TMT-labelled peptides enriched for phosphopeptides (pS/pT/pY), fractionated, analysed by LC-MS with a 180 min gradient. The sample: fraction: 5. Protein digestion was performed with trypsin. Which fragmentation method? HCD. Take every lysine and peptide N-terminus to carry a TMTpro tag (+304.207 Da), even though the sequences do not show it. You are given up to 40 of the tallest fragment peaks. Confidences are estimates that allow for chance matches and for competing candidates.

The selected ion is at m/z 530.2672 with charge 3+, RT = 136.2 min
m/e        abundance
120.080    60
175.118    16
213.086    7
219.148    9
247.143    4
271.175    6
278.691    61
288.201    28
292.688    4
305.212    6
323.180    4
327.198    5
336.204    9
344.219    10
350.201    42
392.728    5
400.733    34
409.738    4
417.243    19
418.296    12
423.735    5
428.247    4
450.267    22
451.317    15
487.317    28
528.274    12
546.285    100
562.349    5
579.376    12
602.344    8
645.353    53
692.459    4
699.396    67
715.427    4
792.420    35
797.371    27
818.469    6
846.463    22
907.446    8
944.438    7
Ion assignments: 175.12 = y1 +R, 288.20 = y2 +L, 417.24 = y3 +E, 546.29 = y4 +E, 645.35 = y5 +V, 323.18 = y5++, 792.42 = y6 +F, 907.45 = y7 +D, 418.30 = b1 +L, 797.37 = b4 +S(+79.97)PD, 944.44 = b5 +F, 271.18 = y2-NH3, 528.27 = y4-H2O, 487.32 = b2-H3PO4, 699.40 = b4-H3PO4, 846.46 = b5-H3PO4, 213.09 = PD internal, 219.15 = FV-CO internal, 247.14 = FV internal, 120.08 = Imm-F, 305.21 = cleaved tag
Call: LS(+79.97)PDFVEELR - secure, 98%
Mods: phosphorylation on S2; Chemical formula: C62[13C]7H111N14[15N]2O24P; Monoisotopic mass: 1587.7870 Da; Error: -4.6 ppm; Matched intensity: 67%; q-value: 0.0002; Measured neutral mass: 1587.780 Da; Residues the ladder does not order: S2-P3